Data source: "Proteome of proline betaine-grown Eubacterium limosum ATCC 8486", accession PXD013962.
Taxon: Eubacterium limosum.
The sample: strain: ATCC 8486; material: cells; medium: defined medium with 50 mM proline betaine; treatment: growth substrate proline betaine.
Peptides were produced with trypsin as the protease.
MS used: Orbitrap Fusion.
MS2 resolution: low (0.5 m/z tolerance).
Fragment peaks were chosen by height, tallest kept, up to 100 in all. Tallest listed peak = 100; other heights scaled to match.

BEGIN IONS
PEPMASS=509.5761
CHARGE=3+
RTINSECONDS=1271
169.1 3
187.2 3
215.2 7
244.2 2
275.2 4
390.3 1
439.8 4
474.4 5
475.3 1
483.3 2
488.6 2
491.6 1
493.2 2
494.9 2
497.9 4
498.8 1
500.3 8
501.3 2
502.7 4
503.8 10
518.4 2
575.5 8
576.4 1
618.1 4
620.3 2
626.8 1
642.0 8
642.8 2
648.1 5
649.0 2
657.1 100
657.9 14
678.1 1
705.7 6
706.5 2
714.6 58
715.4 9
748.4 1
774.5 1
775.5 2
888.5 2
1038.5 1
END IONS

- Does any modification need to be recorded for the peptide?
  No, none.

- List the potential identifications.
  1. VDYNTWQTEDKK (99%)

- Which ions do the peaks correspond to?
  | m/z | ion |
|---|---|
| 187.2 | a2 |
| 215.2 | b2 |
| 275.2 | y2 |
| 503.8 | precursor-H2O^3 |
| 575.5 | y9^2 |
| 657.1 | y10^2 |
| 714.6 | y11^2 |

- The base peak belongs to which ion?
  The ion at m/z 657.1 is y10^2, corresponding to the last 10 residues (YNTWQTEDKK), charge 2+.